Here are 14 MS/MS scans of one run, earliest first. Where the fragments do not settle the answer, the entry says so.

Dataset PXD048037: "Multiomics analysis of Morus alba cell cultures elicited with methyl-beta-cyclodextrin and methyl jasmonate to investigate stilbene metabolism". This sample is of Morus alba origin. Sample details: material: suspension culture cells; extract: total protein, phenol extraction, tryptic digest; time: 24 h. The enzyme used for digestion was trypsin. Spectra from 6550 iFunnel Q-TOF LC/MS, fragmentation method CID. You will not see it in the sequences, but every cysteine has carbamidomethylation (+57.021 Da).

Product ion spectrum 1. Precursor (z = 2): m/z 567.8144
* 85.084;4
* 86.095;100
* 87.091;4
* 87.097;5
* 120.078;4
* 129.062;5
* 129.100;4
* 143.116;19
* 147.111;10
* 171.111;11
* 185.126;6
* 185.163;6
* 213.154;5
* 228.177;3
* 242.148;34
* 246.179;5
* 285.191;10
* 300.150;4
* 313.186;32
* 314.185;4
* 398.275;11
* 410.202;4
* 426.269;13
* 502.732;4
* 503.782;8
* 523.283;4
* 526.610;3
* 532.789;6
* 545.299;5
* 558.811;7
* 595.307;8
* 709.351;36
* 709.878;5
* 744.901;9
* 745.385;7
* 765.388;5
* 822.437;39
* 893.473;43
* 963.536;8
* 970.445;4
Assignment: AGIALNSN[+0.9840]FVK [good]
Mass error: +5.4 ppm; Intensity explained: 76%; Bond coverage: 7 of 10
Ions assigned:
mz,ion
86.095,immonium L/I
129.100,y1-H2O
147.111,y1
171.111,int(GI)
185.126,int(IA)
242.148,b3
246.179,y2
285.191,a4
313.186,b4
398.275,a5
426.269,b5
503.782,y9++
523.283,b6-NH3
558.811,precursor-H2O++
595.307,y5
709.351,y6
822.437,y7
893.473,y8

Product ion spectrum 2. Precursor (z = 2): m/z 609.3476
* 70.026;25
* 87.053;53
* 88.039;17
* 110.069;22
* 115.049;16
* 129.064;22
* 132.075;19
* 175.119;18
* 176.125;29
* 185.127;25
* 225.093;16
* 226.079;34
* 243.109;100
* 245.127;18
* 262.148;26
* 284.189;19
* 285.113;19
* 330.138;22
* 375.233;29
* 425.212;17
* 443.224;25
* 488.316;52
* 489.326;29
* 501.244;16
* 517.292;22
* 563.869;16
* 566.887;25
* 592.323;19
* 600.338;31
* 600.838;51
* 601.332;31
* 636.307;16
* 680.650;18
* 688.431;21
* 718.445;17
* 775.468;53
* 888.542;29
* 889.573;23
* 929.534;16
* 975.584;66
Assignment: unassigned

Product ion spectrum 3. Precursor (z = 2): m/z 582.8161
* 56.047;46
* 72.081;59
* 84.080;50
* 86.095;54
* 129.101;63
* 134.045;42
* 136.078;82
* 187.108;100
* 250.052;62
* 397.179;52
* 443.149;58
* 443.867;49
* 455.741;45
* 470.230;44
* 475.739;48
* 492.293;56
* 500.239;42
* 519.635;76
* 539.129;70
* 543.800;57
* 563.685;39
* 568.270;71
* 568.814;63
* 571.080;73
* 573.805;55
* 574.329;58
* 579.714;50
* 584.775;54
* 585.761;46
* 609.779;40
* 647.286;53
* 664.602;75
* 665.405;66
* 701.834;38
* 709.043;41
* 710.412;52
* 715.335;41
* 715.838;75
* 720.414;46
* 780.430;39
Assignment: no confident match

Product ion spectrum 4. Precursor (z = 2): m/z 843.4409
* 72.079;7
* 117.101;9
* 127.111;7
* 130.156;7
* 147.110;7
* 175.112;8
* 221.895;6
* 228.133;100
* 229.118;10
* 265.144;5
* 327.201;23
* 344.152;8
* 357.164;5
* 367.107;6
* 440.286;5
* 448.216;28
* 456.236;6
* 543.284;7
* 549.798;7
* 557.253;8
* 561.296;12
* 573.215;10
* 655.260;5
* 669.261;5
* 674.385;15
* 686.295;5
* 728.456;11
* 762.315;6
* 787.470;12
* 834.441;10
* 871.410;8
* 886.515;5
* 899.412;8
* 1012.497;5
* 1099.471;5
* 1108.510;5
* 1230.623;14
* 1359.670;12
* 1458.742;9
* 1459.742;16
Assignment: VQVEDDNVLLVSGE[+14.0157]R [speculative]
Ions assigned:
mz,ion
72.079,immonium V
228.133,b2
229.118,int(VE)
327.201,b3
440.286,int(NVLL)
456.236,b4
543.284,y5-H2O
549.798,y10-NH3++
561.296,y5
669.261,b6-NH3
674.385,y6
686.295,b6
787.470,y7
834.441,precursor-H2O++
871.410,a8
899.412,b8
1012.497,b9
1230.623,y11
1359.670,y12
1458.742,y13
1459.742,y13 iso1

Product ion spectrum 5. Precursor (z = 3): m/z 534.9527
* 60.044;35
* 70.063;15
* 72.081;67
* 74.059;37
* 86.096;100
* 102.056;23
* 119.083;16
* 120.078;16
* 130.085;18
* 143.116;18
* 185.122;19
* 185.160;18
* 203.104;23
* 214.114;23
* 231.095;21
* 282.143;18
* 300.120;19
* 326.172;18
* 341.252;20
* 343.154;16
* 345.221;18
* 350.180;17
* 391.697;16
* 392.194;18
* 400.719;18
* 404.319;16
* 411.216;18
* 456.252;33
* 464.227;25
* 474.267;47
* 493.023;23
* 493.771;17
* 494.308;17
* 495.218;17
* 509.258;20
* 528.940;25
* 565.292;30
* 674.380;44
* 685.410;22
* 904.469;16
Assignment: VNQ[+0.9840]IGSVTESIEAVR [tentative]; VNQIGSVTESIEAVR isolated at M+1 [speculative]; VN[+0.9840]QIGSVTESIEAVR [speculative]
Ions assigned, assuming the first:
mz,ion
60.044,immonium S
72.081,immonium V
74.059,immonium T
86.096,immonium L/I
102.056,immonium E
203.104,int(TE-CO)
214.114,b2
231.095,int(TE)
343.154,b3
345.221,y3
456.252,b4
474.267,y4
528.940,precursor-H2O+++
565.292,y11-H2O++
674.380,y6
904.469,y8

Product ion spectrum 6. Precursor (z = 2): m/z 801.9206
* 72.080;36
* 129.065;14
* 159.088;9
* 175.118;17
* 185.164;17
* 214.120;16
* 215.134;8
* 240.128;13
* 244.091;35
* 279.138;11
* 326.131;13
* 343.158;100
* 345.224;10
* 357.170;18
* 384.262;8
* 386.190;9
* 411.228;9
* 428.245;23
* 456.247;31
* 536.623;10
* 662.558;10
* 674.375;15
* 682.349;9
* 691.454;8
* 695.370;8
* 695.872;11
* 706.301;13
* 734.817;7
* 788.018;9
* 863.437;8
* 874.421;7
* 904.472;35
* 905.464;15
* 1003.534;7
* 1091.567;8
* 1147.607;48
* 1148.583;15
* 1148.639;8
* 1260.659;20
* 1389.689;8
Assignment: VNQ[+0.9840]IGSVTESIEAVR [good]
Mass error: +0.4 ppm; Intensity explained: 61%; Bond coverage: 8 of 14
Ions assigned:
mz,ion
72.080,immonium V
175.118,y1
214.120,b2
244.091,int(NQ[+0.9840])
326.131,b3-NH3
343.158,b3
345.224,y3
456.247,b4
674.375,y6
682.349,b7-NH3
695.370,y13++
695.872,y13++ iso1
904.472,y8
1003.534,y9
1147.607,y11
1260.659,y12

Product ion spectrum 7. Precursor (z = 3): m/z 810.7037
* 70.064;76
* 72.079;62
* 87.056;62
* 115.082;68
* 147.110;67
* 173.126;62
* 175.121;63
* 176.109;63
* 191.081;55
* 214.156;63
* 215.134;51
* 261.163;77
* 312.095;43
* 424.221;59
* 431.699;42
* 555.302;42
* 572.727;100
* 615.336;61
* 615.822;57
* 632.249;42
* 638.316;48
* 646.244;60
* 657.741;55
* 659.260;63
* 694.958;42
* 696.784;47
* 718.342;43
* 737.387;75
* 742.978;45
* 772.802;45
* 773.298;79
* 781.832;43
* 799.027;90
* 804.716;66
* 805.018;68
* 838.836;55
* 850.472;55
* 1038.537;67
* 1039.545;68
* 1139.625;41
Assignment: SMSSHEPCVEFTSTLVDVYNK [good]
Mass error: +0.6 ppm; Intensity explained: 22%; Bond coverage: 6 of 20; Specificity: one end was not made by the enzyme
Ions assigned:
mz,ion
70.064,immonium P
87.056,immonium N
424.221,y3
572.727,b10++
638.316,y5
696.784,b12++
737.387,y6
850.472,y7

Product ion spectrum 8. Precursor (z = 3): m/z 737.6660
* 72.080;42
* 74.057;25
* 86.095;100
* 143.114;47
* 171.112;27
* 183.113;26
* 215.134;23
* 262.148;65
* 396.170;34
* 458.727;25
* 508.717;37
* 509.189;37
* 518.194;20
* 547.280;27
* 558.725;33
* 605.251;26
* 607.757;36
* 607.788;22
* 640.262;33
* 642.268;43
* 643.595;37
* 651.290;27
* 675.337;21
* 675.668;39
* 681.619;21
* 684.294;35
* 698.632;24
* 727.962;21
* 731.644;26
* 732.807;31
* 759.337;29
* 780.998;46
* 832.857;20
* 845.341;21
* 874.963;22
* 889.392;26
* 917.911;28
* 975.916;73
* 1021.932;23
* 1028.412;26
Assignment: no reliable match

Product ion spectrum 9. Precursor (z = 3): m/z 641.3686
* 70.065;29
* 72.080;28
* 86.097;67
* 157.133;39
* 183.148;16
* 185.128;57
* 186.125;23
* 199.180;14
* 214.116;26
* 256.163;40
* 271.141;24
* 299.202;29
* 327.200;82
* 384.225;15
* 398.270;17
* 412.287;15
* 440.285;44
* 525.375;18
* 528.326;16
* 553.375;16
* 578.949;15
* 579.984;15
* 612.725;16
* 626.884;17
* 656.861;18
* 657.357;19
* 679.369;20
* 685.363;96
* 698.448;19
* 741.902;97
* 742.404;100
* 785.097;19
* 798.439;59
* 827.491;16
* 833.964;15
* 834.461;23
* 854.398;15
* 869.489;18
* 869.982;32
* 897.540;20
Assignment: LAIAAIGKLMFAQFSELV [speculative]
Ions assigned:
mz,ion
72.080,immonium V
86.097,immonium L/I
157.133,a2
185.128,b2
440.285,b5
525.375,a6
553.375,b6
656.861,y11++
657.357,y11++ iso1
685.363,y12++
741.902,y13++
742.404,y13++ iso1
869.489,y16++

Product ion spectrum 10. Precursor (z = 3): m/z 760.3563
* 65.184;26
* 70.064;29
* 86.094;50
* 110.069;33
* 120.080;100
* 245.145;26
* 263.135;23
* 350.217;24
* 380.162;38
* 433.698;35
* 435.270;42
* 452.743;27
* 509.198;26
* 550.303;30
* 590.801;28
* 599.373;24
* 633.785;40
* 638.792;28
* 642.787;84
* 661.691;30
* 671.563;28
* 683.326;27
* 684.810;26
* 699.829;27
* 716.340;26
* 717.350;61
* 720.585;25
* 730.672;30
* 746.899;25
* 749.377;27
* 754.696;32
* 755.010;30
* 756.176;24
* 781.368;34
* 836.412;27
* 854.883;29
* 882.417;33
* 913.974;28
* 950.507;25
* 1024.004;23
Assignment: [+27.9949]-GFFEVTHDVSHLTCADFLR [good]
Mass error: -0.3 ppm; Intensity explained: 49%; Bond coverage: 10 of 18
Ions assigned:
mz,ion
86.094,immonium L/I
110.069,immonium H
120.080,immonium F
380.162,b3
435.270,y3
509.198,b4
550.303,y4
633.785,b11-H2O++
642.787,b11++
717.350,y12++
754.696,precursor-NH3+++
781.368,y6
836.412,y14++
882.417,y7
1024.004,y17++

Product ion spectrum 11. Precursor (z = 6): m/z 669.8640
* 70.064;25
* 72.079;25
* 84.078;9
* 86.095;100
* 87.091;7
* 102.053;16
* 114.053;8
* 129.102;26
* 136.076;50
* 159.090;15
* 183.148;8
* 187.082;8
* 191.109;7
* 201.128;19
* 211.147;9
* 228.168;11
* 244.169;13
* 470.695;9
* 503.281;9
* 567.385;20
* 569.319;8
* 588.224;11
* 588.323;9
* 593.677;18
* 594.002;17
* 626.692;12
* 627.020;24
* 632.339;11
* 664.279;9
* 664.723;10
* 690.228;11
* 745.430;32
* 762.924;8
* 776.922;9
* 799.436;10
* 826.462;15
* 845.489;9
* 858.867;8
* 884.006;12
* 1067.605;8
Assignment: KVPVLVHHDKPLAESQVILEYIDETWEN[+0.9840]YPILPK [speculative]; KVPVLVHHDKPLAESQVILEYIDETWENYPILPK isolated at M+1 [speculative]; KVPVLVHHDKPLAESQ[+0.9840]VILEYIDETWENYPILPK [speculative]
Ions assigned, assuming the first:
mz,ion
70.064,immonium P
72.079,immonium V
86.095,immonium L/I
129.102,y1-H2O
136.076,immonium Y
159.090,immonium W
211.147,b2-NH3
228.168,b2
244.169,y2
567.385,y5
593.677,b16+++
626.692,b17+++
799.436,b21+++
845.489,y7

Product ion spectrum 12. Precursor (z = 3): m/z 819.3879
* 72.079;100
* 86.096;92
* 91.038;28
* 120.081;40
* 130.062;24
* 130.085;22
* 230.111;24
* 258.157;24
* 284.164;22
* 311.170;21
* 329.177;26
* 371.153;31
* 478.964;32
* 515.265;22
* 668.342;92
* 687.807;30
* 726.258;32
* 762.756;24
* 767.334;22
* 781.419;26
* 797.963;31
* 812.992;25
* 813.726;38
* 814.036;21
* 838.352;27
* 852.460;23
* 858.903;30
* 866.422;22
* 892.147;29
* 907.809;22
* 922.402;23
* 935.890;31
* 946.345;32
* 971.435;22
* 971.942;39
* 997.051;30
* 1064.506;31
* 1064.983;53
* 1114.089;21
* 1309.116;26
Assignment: AGTVWVNCFDVFDAAIPFGGYK + a sodium ion in place of a proton (+21.982 Da) (site open) [tentative]
Ions assigned:
mz,ion
72.079,immonium V
86.096,immonium L/I
120.081,immonium F
130.085,y1-NH3
230.111,b3
311.170,b4-H2O
329.177,b4
515.265,b5
668.342,y6
781.419,y7
852.460,y8
971.435,y17++
971.942,y17++ iso1

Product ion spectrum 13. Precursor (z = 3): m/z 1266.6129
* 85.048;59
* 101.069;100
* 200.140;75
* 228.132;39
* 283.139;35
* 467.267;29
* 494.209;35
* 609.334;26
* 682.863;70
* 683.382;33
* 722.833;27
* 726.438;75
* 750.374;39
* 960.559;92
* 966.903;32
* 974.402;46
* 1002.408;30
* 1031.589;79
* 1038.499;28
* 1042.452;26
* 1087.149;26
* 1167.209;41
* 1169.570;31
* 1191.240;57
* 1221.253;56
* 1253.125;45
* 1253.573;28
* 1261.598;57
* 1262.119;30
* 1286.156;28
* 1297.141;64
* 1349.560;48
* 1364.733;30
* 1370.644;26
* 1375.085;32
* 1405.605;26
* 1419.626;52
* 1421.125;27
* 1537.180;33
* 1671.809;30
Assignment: NIQTCLEEAFSPYGISDWNSVFWAPHPGGAAIIK with a sodium ion in place of a proton (+21.982 Da); the site is not settled [tentative]
Ions assigned:
mz,ion
101.069,immonium Q
200.140,a2
228.132,b2
283.139,int(PGGA)
609.334,y12++
682.863,y13++
726.438,y8
960.559,y10
1031.589,y11
1042.452,b9-NH3
1253.125,y23++
1364.733,y13

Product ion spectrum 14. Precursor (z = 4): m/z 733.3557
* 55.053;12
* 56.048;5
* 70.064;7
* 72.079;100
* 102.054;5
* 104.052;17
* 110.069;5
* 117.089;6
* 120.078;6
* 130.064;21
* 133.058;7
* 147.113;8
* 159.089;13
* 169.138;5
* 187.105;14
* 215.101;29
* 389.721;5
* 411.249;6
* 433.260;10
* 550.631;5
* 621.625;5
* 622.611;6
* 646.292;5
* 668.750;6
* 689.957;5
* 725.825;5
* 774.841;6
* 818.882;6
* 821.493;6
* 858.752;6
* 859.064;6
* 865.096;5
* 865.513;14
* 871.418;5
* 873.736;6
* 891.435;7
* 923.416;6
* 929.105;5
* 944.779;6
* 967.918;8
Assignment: unidentified